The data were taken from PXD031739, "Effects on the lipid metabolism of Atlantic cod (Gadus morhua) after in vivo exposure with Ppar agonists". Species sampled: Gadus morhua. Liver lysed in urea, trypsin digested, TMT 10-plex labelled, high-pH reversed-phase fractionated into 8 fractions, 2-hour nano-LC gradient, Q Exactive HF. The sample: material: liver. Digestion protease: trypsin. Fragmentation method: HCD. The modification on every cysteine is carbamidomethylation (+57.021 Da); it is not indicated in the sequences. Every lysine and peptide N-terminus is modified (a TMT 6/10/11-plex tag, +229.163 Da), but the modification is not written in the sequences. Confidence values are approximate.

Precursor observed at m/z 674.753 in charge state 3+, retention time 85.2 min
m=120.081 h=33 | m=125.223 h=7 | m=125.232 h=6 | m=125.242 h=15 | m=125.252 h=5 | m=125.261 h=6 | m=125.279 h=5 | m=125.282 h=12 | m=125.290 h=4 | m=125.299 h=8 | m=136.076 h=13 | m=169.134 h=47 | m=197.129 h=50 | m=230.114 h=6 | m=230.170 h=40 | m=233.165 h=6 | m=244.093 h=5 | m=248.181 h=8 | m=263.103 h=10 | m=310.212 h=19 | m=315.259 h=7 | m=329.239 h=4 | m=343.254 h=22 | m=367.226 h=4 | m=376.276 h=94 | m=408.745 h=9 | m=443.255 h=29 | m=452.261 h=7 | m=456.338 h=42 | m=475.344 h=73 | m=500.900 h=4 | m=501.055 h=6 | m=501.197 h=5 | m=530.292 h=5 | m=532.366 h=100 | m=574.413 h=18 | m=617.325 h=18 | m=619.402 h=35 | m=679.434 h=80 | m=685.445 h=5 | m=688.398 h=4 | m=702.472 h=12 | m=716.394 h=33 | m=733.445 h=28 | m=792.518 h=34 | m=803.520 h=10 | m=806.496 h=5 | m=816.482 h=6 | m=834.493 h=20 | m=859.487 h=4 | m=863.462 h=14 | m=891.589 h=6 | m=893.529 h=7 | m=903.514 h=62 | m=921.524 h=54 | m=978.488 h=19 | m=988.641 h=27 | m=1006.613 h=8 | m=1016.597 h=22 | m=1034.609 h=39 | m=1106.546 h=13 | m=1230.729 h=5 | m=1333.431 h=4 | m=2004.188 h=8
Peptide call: IIYNTSLPVLFGVK (prob. 99%)
Molecular formula: C92[13C]8H162N18[15N]2O23
Monoisotopic mass: 2021.2331 Da
Cleavages seen: 13 of 13
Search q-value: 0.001
Order not shown by the fragments: none
Peak labels:
m/z 376.28: y1
m/z 475.34: y2
m/z 532.37: y3
m/z 679.43: y4
m/z 792.52: y5
m/z 891.59: y6
m/z 988.64: y7
m/z 343.25: b1
m/z 456.34: b2
m/z 619.40: b3
m/z 733.45: b4
m/z 834.49: b5
m/z 921.52: b6
m/z 1034.61: b7
m/z 1230.73: b9
m/z 816.48: b5-H2O
m/z 903.51: b6-H2O
m/z 1016.60: b7-H2O
m/z 315.26: a1
m/z 806.50: a5
m/z 893.53: a6
m/z 1006.61: a7
m/z 169.13: internal-PV-CO
m/z 197.13: internal-PV
m/z 310.21: internal-LPV
m/z 120.08: immonium F
m/z 136.08: immonium Y
m/z 230.17: tag ion